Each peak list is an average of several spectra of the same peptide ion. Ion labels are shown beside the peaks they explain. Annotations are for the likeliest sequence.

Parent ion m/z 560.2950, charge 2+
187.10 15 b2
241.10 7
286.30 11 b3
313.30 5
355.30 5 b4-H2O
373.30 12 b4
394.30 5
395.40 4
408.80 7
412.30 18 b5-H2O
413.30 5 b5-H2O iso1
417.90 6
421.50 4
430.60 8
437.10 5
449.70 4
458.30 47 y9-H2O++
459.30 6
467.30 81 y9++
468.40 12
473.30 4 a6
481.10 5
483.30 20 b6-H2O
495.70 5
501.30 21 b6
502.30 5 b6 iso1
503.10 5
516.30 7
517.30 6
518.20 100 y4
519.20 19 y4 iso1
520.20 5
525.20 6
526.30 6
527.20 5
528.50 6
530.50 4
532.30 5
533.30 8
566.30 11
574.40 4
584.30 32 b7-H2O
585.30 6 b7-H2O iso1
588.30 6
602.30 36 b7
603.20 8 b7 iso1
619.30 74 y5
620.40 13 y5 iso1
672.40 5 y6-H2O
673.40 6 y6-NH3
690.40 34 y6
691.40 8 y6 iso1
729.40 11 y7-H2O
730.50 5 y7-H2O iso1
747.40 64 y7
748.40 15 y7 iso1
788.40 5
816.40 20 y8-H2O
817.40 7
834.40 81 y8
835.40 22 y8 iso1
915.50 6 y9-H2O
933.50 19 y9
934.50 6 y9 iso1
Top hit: SVVSGATPVM[Oxidation]R
Reliability: high
Modified residues: oxidation on M10
Theoretical neutral mass: 1118.5754 Da
Protein's organism: Escherichia coli

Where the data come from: Sample from Escherichia coli. Fragmentation by CID. The fragment scans are low resolution (about ±0.5 m/z).